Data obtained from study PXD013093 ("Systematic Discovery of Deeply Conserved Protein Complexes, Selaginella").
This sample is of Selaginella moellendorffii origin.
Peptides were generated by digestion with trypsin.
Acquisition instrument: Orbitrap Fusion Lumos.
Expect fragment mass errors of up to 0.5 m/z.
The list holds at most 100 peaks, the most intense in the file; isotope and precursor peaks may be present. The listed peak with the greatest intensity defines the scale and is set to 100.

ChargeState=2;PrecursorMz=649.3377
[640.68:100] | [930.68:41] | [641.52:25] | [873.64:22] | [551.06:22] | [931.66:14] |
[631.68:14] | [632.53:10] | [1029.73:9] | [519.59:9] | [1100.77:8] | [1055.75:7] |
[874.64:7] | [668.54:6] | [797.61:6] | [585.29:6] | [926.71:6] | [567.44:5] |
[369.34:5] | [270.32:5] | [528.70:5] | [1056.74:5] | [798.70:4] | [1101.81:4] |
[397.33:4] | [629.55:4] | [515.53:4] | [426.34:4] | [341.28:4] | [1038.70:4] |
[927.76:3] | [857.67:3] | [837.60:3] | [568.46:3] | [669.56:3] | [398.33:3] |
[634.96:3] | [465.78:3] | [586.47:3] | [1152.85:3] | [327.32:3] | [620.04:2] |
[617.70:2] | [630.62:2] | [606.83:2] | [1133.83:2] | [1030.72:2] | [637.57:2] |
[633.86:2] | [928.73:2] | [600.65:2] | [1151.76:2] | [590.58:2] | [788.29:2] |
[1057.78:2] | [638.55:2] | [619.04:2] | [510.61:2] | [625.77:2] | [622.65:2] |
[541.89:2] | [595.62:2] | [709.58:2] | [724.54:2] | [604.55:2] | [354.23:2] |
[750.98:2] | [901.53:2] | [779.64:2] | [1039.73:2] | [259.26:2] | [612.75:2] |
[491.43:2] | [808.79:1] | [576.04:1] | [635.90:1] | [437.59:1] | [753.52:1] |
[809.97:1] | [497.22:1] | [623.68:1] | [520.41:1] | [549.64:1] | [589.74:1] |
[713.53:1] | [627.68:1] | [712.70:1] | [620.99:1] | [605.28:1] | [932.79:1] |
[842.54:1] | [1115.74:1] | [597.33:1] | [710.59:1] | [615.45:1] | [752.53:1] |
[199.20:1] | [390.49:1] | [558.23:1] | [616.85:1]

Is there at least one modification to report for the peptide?
No, none.

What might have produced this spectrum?
EIEEETGIHIK (99%)

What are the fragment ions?
| m/z | ion |
|---|---|
| 397.33 | y3 |
| 567.44 | y5 |
| 668.54 | y6 |
| 797.61 | y7 |
| 926.71 | y8 |
| 1055.75 | y9 |
| 519.59 | y9-18^2 |
| 873.64 | a8 |
| 640.68 | prec-18^2 |
| 669.56 | y6 isotope |
| 927.76 | y8 isotope |
| 1056.74 | y9 isotope |